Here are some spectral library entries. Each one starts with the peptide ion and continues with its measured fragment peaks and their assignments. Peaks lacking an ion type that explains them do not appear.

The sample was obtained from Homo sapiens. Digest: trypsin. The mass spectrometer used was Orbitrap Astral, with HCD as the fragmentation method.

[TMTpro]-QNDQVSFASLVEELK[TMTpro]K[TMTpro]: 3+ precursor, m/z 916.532
120.081;61% (immonium F)|235.107;16% (int(SF))|305.214;70% (whole tag)|306.145;17% (int(SFA))|405.277;15% (a1)|433.275;59% (b1)
451.319;92% (y1)|547.315;21% (b2)|662.342;100% (b3)|777.490;15% (y8^2+)|790.399;64% (b4)|861.475;40% (a5)
883.629;31% (y2)|889.468;83% (b5)|930.062;16% (y11^2+)|958.492;24% (b6-H2O)|976.511;50% (b6)|1043.631;12% (y13^2+)
1105.560;14% (b7-H2O)|1125.751;26% (y4)|1149.633;16% (y15-NH3^2+)|1194.602;46% (b8)|1254.790;24% (y5)|1263.632;18% (b9-H2O)
1281.636;12% (b9)|1282.642;17% (b9 isotope)|1353.853;29% (y6)|1394.722;12% (b10)|1625.010;14% (y9)
Estimated confidence: confident